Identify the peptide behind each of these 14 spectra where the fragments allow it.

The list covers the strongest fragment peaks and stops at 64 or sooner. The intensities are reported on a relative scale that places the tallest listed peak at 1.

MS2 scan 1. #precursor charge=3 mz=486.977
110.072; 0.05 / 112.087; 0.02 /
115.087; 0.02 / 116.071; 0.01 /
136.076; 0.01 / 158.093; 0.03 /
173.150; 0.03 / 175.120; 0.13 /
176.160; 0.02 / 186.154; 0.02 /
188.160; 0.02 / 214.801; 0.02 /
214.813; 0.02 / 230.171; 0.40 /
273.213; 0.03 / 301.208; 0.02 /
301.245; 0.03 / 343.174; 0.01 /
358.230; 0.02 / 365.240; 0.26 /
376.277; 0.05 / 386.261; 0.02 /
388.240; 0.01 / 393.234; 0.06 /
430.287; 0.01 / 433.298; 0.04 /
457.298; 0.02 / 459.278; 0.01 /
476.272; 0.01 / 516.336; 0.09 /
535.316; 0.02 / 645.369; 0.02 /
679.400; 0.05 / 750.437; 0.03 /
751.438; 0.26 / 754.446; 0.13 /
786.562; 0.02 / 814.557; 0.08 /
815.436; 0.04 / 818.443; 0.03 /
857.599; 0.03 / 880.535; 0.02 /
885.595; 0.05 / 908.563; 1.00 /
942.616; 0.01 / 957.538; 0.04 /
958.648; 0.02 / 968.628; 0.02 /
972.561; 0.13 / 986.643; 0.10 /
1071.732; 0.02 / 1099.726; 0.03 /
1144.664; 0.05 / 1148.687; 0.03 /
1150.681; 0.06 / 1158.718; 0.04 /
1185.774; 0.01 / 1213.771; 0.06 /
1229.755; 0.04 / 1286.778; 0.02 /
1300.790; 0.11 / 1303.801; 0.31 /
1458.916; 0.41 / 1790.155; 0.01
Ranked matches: {"[TMT6plex]-AGVK[TMT6plex]ATLNAR": "probable, 90%"}
Ions assigned: 112.087 is imm(R-NH3); 158.093 is y1-NH3; 175.120 is y1; 230.171 is whole tag; 273.213 is a1; 301.208 is b1; 343.174 is y3-NH3; 358.230 is b2; 457.298 is b3; 645.369 is y6; 786.562 is a4; 814.557 is b4; 857.599 is a5; 885.595 is b5; 958.648 is a6; 968.628 is b6-H2O; 986.643 is b6; 1071.732 is a7; 1099.726 is b7; 1158.718 is y9; 1185.774 is a8; 1213.771 is b8; 1458.916 is precursor

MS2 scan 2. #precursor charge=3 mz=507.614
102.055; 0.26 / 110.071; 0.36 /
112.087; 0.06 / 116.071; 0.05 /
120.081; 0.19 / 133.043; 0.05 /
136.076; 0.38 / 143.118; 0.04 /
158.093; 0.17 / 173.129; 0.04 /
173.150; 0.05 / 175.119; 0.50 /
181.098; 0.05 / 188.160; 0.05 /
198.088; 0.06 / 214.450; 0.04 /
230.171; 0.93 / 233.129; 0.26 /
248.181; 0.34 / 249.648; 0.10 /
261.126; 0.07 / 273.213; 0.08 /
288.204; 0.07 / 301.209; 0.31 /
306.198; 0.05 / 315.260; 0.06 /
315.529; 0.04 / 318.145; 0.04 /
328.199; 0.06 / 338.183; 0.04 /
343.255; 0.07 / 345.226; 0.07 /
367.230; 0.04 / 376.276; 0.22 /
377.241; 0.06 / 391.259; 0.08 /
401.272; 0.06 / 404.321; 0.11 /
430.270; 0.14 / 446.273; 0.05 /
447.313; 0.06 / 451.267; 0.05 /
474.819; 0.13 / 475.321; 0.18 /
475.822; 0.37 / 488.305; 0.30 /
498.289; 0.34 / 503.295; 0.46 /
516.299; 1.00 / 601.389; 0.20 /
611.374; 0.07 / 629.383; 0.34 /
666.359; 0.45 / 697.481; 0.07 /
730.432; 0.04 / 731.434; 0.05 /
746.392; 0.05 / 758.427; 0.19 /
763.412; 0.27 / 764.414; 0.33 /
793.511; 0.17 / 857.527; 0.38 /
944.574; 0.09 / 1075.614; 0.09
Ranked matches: {"[TMT6plex]-AQSLEPYGTGLR": "confident, 99%"}
Ions assigned: 102.055 is imm(E); 112.087 is imm(R-NH3); 136.076 is imm(Y); 158.093 is y1-NH3; 175.119 is y1; 230.171 is whole tag; 233.129 is int PY-CO; 261.126 is int PY; 273.213 is a1; 288.204 is y2; 301.209 is b1; 318.145 is int PYG; 328.199 is y3-NH3; 345.226 is y3; 401.272 is a2; 446.273 is y4; 488.305 is a3; 498.289 is b3-H2O; 503.295 is y5; 516.299 is b3; 601.389 is a4; 611.374 is b4-H2O; 629.383 is b4; 666.359 is y6; 730.432 is a5; 746.392 is y7-NH3; 758.427 is b5; 763.412 is y7

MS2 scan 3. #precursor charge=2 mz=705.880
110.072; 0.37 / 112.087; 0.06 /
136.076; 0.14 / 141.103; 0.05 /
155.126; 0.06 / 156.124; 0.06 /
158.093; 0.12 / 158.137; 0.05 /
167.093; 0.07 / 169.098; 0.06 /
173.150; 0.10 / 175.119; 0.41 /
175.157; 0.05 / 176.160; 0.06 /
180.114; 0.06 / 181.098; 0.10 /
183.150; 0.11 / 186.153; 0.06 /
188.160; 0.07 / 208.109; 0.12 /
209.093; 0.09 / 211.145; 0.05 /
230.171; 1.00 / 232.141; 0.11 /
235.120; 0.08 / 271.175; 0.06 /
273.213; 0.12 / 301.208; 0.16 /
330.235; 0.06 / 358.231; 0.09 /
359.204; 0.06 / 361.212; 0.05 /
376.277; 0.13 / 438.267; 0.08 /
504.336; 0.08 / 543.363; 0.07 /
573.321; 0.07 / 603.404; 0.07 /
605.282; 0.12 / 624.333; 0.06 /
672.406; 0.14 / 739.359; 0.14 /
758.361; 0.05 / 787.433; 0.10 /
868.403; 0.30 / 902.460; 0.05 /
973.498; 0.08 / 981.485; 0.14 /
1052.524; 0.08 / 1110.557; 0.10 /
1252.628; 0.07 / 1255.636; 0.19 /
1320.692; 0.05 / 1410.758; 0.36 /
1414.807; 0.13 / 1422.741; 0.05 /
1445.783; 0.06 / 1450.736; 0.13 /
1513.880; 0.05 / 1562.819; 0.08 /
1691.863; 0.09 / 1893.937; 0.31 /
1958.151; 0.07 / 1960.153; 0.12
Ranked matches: {"[TMT6plex]-AHADDELAALR": "confident, 99%"}
Ions assigned: 110.072 is imm(H); 112.087 is imm(R-NH3); 158.093 is y1-NH3; 175.119 is y1; 230.171 is whole tag; 271.175 is y2-NH3; 273.213 is a1; 301.208 is b1; 438.267 is b2; 543.363 is y5; 624.333 is b4; 672.406 is y6; 739.359 is b5; 787.433 is y7; 868.403 is b6; 902.460 is y8; 973.498 is y9; 981.485 is b7; 1052.524 is b8; 1110.557 is y10; 1410.758 is precursor

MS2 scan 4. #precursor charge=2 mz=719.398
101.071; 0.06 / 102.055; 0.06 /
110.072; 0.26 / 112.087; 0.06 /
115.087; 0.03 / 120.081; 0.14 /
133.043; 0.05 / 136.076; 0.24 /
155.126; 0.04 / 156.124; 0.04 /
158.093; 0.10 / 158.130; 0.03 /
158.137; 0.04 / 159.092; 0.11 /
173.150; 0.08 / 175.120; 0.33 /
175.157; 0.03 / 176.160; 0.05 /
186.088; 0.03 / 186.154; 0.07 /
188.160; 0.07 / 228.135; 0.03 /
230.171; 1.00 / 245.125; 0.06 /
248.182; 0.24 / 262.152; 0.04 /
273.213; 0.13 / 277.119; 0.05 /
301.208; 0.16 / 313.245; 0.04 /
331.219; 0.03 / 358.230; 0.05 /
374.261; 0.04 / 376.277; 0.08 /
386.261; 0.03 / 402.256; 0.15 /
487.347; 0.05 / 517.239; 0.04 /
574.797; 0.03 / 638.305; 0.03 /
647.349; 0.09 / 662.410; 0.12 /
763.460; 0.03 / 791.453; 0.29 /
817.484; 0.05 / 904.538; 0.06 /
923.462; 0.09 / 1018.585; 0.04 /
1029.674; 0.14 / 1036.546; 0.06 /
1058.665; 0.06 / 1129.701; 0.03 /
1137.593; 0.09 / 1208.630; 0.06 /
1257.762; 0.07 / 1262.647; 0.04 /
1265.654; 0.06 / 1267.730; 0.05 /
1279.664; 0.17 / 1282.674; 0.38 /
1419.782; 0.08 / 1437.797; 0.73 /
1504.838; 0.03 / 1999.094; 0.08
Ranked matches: {"[TMT6plex]-ATIFEINASSR": "confident, 99%"}
Ions assigned: 102.055 is imm(E); 112.087 is imm(R-NH3); 120.081 is imm(F); 158.093 is y1-NH3; 175.120 is y1; 230.171 is whole tag; 245.125 is y2-NH3; 262.152 is y2; 273.213 is a1; 301.208 is b1; 374.261 is a2; 402.256 is b2; 487.347 is a3; 517.239 is y5-NH3; 647.349 is y6; 662.410 is b4; 763.460 is a5; 791.453 is b5; 904.538 is b6; 923.462 is y8; 1018.585 is b7; 1036.546 is y9; 1137.593 is y10; 1437.797 is precursor

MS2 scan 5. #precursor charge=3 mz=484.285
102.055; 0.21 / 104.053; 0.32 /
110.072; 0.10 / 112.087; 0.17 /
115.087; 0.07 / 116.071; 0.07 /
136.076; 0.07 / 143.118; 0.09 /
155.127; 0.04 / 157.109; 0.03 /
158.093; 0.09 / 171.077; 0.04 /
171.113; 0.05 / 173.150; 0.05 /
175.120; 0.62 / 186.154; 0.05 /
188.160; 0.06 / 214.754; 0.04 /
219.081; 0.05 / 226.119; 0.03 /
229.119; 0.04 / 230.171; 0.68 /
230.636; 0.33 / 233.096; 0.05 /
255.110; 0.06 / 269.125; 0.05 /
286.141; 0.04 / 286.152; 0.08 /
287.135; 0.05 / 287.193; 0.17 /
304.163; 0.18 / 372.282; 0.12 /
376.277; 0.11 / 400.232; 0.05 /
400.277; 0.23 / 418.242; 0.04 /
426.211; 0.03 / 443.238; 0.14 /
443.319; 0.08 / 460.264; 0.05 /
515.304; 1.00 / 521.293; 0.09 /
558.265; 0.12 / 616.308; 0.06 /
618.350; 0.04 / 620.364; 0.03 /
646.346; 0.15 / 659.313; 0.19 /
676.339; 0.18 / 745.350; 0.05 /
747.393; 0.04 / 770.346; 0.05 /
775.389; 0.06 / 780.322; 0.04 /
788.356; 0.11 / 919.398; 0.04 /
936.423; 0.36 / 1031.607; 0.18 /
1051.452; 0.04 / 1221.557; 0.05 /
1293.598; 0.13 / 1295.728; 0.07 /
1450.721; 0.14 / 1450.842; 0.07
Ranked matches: {"[TMT6plex]-YAGVSPK[TMT6plex]DR": "likely, 65%", "[TMT6plex]-GLLPPPGERER via the M+1 peak": "unlikely, 10%"}
The fragments do not clearly separate these candidates.
Ions assigned (top candidate): 112.087 is imm(R-NH3); 136.076 is imm(Y); 157.109 is y1-H2O; 158.093 is y1-NH3; 175.120 is y1; 230.171 is whole tag; 521.293 is b3; 620.364 is b4; 1450.842 is precursor

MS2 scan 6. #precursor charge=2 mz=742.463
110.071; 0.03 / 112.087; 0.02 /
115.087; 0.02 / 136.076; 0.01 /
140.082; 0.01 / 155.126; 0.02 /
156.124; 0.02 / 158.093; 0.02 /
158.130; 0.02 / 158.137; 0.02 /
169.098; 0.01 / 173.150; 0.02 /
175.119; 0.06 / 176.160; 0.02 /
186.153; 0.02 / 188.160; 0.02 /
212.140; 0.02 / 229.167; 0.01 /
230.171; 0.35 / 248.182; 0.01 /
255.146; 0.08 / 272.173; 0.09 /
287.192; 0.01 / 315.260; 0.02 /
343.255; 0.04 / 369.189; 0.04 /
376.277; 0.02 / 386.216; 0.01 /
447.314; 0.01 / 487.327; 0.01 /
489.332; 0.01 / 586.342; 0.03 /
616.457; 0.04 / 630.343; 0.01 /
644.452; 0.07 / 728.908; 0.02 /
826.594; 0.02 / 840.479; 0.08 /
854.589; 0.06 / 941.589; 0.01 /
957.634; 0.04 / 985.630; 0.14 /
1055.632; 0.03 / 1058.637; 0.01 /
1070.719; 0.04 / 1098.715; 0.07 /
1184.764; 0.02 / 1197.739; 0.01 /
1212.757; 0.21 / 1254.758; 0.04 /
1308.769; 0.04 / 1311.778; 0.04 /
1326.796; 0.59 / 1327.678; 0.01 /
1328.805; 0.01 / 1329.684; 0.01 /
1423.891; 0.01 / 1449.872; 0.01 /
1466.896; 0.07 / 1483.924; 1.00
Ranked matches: {"[TMT6plex]-GK[TMT6plex]PLMLNPR": "confident, 99%"}
Ions assigned: 112.087 is imm(R-NH3); 158.093 is y1-NH3; 175.119 is y1; 230.171 is whole tag; 255.146 is y2-NH3; 272.173 is y2; 287.192 is b1; 369.189 is y3-NH3; 386.216 is y3; 616.457 is a2; 630.343 is y5; 644.452 is b2; 826.594 is a4; 840.479 is y7; 854.589 is b4; 957.634 is a5; 985.630 is b5; 1070.719 is a6; 1098.715 is b6; 1184.764 is a7; 1197.739 is y8; 1212.757 is b7; 1483.924 is precursor

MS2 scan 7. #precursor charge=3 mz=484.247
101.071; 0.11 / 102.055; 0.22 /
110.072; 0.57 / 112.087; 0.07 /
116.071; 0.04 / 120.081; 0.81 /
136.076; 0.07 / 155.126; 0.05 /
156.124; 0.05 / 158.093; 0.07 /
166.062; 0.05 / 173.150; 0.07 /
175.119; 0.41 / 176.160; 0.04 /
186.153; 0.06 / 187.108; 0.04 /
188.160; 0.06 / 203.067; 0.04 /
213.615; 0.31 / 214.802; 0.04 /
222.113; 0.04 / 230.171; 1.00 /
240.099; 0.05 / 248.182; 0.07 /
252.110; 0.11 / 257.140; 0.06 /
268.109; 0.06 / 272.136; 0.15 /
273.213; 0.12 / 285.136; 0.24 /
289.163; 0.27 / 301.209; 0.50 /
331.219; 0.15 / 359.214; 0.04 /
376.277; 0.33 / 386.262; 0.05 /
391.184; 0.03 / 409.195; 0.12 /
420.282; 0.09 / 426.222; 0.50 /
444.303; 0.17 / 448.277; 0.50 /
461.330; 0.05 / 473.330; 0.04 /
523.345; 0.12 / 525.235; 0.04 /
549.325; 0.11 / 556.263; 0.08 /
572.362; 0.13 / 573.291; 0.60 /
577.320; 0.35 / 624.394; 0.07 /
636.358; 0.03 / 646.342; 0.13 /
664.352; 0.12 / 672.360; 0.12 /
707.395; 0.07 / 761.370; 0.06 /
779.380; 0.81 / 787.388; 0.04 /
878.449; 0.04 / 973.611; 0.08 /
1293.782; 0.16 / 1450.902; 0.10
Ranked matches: {"[TMT6plex]-AFESDVFHNR": "confident, 99%"}
Ions assigned: 102.055 is imm(E); 110.072 is imm(H); 112.087 is imm(R-NH3); 120.081 is imm(F); 158.093 is y1-NH3; 175.119 is y1; 203.067 is int SD; 213.615 is y3(2+); 230.171 is whole tag; 252.110 is int HN; 257.140 is int FH-CO; 272.136 is y2-NH3; 273.213 is a1; 285.136 is int FH; 289.163 is y2; 301.209 is b1; 409.195 is y3-NH3; 420.282 is a2; 426.222 is y3; 448.277 is b2; 549.325 is a3; 556.263 is y4-NH3; 573.291 is y4; 577.320 is b3; 636.358 is a4; 646.342 is b4-H2O; 664.352 is b4; 672.360 is y5; 761.370 is b5-H2O; 779.380 is b5; 787.388 is y6; 878.449 is b6

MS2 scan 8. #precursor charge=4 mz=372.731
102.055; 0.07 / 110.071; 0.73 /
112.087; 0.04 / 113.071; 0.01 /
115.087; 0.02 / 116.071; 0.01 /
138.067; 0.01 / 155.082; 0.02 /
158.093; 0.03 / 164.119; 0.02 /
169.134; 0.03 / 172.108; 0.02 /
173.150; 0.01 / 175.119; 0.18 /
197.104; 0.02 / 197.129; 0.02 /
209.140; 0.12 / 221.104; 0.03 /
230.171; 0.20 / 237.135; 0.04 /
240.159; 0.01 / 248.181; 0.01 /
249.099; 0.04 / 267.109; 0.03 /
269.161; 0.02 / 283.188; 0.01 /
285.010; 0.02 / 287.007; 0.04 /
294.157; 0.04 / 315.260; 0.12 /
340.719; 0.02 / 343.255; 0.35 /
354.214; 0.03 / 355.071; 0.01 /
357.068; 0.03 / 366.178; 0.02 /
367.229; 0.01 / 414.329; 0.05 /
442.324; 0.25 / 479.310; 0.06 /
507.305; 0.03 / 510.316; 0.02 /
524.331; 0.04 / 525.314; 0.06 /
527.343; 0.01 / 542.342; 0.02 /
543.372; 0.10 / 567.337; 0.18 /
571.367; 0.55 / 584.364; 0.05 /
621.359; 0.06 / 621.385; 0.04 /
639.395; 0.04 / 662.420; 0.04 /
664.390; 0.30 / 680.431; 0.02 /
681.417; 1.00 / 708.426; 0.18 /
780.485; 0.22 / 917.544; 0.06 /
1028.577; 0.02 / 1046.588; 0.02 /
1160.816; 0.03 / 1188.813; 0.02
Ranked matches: {"[TMT6plex]-LVEHVPGRPVR": "confident, 99%"}
Ions assigned: 102.055 is imm(E); 110.071 is imm(H); 112.087 is imm(R-NH3); 155.082 is int PG; 158.093 is y1-NH3; 169.134 is int VP-CO; 175.119 is y1; 197.129 is int VP; 209.140 is int HV-CO; 230.171 is whole tag; 237.135 is int HV; 249.099 is int EH-H2O; 267.109 is int EH; 315.260 is a1; 343.255 is b1; 354.214 is y3-NH3; 366.178 is int VEH; 414.329 is a2; 442.324 is b2; 507.305 is int PGRPV; 510.316 is y4-NH3; 527.343 is y4; 543.372 is a3; 567.337 is y5-NH3; 571.367 is b3; 584.364 is y5; 664.390 is y6-NH3; 680.431 is a4; 681.417 is y6; 708.426 is b4; 780.485 is y7; 917.544 is y8; 1028.577 is y9-H2O; 1046.588 is y9

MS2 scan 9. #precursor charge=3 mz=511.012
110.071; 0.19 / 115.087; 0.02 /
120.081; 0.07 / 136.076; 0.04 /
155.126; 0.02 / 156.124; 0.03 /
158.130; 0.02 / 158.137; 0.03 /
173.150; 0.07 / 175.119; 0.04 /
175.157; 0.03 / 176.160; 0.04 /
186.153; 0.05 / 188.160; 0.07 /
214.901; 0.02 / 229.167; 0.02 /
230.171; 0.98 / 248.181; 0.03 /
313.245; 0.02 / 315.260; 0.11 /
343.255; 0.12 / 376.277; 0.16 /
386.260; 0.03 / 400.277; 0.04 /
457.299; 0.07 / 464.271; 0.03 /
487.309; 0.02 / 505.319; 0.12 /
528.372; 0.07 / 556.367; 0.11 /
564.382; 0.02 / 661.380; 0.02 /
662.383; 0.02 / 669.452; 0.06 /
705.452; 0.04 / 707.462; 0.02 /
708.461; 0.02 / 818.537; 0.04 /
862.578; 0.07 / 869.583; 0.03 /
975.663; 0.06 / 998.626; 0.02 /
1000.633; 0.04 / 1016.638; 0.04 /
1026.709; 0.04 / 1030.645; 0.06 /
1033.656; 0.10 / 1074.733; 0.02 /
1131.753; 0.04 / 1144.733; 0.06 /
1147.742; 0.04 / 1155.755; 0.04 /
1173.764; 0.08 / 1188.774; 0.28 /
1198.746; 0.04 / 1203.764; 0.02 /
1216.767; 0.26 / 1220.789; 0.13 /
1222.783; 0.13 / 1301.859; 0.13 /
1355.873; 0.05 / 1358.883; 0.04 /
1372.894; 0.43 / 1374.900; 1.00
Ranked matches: {"[TMT6plex]-LGGVIK[TMT6plex]EK[TMT6plex]": "confident, 99%"}
Ions assigned: 230.171 is whole tag; 315.260 is a1; 343.255 is b1; 376.277 is y1; 400.277 is b2; 457.299 is b3; 487.309 is y2-H2O; 505.319 is y2; 528.372 is a4; 556.367 is b4; 669.452 is b5; 862.578 is y3; 975.663 is y4; 1026.709 is b6; 1074.733 is y5; 1131.753 is y6; 1155.755 is b7; 1188.774 is y7

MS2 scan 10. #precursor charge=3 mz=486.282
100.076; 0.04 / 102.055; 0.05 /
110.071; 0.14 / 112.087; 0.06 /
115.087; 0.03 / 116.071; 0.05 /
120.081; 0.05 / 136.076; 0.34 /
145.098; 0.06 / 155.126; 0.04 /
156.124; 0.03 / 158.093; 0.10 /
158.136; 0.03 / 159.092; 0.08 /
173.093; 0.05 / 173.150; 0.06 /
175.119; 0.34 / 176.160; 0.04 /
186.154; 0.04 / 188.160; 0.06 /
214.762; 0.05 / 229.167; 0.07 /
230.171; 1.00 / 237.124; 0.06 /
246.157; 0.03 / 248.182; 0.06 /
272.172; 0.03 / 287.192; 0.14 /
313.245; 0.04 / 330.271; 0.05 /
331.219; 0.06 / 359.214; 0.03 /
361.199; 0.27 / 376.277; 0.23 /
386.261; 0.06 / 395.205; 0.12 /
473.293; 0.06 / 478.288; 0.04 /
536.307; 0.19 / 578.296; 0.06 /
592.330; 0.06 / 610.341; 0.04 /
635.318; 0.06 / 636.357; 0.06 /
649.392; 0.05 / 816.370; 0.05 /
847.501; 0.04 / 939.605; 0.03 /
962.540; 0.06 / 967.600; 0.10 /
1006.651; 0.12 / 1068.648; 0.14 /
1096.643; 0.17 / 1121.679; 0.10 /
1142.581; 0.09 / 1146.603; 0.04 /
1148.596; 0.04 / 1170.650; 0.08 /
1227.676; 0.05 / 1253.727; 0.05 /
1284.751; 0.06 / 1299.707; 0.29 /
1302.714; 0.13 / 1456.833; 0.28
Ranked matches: {"[TMT6plex]-GPPEK[TMT6plex]EWR": "confident, 98%"}
Ions assigned: 102.055 is imm(E); 112.087 is imm(R-NH3); 158.093 is y1-NH3; 159.092 is imm(W); 175.119 is y1; 230.171 is whole tag; 287.192 is b1; 361.199 is y2; 592.330 is b4-H2O; 610.341 is b4; 847.501 is y4; 939.605 is a5; 967.600 is b5; 1068.648 is a6; 1096.643 is b6; 1170.650 is y7; 1456.833 is precursor

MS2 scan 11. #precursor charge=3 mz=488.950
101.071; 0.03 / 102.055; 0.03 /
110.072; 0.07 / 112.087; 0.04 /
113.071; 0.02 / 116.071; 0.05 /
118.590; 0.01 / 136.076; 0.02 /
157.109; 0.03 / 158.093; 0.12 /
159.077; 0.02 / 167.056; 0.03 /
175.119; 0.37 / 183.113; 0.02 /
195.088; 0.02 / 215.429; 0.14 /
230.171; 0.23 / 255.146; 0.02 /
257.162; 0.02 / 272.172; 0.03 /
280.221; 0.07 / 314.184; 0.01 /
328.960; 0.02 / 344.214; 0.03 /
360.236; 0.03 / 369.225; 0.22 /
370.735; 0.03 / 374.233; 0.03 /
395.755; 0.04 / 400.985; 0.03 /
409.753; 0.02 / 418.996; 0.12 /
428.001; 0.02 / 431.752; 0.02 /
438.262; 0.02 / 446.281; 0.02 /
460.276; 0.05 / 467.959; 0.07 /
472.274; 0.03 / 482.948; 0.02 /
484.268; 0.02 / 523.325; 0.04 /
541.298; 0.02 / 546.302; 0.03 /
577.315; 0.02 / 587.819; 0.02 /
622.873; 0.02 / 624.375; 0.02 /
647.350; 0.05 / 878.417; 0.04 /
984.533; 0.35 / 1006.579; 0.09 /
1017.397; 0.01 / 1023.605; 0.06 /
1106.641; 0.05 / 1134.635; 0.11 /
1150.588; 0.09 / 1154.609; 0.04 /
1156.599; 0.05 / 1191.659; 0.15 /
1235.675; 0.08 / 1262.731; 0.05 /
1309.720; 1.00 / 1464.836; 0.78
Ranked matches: {"[TMT6plex]-K[TMT6plex]C[Carbamidomethyl]ATSQGVR": "confident, 99%"}
Ions assigned: 101.071 is imm(Q); 112.087 is imm(R-NH3); 157.109 is y1-H2O; 158.093 is y1-NH3; 175.119 is y1; 230.171 is whole tag; 257.162 is y2-NH3; 314.184 is y3-NH3; 374.233 is b2(2+); 409.753 is b3(2+); 460.276 is b4(2+); 482.948 is precursor-H2O(3+); 546.302 is y5; 587.819 is b7-NH3(2+); 647.350 is y6; 878.417 is y8; 1006.579 is b5; 1106.641 is a6; 1134.635 is b6; 1191.659 is b7; 1464.836 is precursor

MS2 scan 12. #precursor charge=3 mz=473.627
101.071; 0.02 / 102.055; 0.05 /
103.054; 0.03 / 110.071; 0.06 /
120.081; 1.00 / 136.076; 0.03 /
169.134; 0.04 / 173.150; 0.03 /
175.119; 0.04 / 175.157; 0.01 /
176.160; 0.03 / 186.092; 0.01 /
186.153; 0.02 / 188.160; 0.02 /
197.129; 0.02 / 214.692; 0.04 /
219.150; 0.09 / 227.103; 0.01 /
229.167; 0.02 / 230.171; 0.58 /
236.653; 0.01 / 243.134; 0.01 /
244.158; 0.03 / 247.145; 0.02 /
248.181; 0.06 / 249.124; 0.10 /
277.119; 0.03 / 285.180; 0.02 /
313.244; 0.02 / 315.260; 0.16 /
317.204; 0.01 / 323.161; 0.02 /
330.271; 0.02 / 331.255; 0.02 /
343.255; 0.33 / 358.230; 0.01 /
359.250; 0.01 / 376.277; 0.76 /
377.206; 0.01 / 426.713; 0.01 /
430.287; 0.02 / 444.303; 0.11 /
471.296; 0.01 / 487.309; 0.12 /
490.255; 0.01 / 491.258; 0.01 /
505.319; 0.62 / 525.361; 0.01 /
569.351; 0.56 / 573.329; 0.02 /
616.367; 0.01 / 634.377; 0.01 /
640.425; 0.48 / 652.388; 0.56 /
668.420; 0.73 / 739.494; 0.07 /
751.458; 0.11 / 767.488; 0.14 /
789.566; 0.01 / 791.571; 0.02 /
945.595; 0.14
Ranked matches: {"[TMT6plex]-LEPVVFEK[TMT6plex]": "confident, 99%"}
Ions assigned: 102.055 is imm(E); 120.081 is imm(F); 169.134 is int PV-CO; 197.129 is int PV; 219.150 is int VF-CO; 227.103 is int EP; 230.171 is whole tag; 244.158 is y2-H2O(2+); 247.145 is int VF; 249.124 is int FE-CO; 277.119 is int FE; 315.260 is a1; 343.255 is b1; 359.250 is y1-NH3; 376.277 is y1; 444.303 is a2; 487.309 is y2-H2O; 505.319 is y2; 569.351 is b3; 634.377 is y3-H2O; 640.425 is a4; 652.388 is y3; 668.420 is b4; 739.494 is a5; 751.458 is y4; 767.488 is b5

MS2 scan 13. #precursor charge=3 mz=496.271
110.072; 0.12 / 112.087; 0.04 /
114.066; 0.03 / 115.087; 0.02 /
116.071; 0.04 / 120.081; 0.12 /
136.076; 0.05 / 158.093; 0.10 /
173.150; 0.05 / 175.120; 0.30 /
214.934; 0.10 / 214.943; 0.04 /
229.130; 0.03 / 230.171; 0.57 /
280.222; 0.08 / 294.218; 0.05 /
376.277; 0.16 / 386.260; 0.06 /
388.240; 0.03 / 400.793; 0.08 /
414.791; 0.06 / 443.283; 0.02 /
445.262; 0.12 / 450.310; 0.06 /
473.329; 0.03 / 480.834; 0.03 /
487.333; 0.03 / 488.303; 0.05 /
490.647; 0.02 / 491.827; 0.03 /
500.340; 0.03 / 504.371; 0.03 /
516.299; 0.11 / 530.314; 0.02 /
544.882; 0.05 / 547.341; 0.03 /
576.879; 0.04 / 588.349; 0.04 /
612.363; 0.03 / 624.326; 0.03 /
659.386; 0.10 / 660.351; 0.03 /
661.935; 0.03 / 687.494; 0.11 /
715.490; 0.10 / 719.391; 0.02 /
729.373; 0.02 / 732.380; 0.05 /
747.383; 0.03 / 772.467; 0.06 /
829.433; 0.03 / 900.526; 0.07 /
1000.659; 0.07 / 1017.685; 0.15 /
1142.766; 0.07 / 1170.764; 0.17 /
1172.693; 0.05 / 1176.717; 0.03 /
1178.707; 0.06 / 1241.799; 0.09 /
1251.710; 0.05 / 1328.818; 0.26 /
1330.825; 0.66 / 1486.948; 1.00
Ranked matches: {"[TMT6plex]-VGGSQPPFQGQR": "probable, 90%"}
Ions assigned: 112.087 is imm(R-NH3); 120.081 is imm(F); 158.093 is y1-NH3; 175.120 is y1; 230.171 is whole tag; 386.260 is b2; 443.283 is b3; 530.314 is b4; 732.380 is y6; 829.433 is y7

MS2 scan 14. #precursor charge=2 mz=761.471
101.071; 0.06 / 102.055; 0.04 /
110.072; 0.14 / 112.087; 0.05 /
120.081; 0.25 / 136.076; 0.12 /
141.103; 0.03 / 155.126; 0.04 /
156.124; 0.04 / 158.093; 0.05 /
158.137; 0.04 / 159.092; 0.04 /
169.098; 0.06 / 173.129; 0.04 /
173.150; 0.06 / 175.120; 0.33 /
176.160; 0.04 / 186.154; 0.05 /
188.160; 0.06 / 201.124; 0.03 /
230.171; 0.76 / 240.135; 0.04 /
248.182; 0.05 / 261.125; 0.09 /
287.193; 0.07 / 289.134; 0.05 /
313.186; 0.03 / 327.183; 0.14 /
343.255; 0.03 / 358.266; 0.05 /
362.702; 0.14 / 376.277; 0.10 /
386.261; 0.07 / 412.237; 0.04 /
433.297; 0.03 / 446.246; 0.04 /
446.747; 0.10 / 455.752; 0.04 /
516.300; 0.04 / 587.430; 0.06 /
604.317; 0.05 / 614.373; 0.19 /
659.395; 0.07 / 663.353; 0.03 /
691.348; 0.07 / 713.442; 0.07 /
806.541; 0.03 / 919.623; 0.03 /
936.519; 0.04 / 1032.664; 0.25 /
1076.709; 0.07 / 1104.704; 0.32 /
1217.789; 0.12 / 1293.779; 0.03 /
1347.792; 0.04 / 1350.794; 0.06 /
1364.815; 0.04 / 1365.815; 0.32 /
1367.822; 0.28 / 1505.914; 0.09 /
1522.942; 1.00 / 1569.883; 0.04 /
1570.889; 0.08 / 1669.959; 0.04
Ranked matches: {"[TMT6plex]-K[TMT6plex]AFLNAIMR": "confident, 98%"}
Ions assigned: 112.087 is imm(R-NH3); 120.081 is imm(F); 158.093 is y1-NH3; 175.120 is y1; 230.171 is whole tag; 289.134 is y2-NH3; 587.430 is b1; 604.317 is y5; 1032.664 is b5

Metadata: Biological source: Homo sapiens. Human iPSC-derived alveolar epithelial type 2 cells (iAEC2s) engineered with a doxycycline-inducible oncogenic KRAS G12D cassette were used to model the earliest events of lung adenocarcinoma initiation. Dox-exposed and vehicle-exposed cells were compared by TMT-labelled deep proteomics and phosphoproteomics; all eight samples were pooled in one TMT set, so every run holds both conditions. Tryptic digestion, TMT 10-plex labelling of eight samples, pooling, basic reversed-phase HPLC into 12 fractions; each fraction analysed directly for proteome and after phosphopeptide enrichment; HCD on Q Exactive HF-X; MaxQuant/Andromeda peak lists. Protease: trypsin. Instrument: Q Exactive HF-X. Note that fragments of known charge are reported as if singly charged.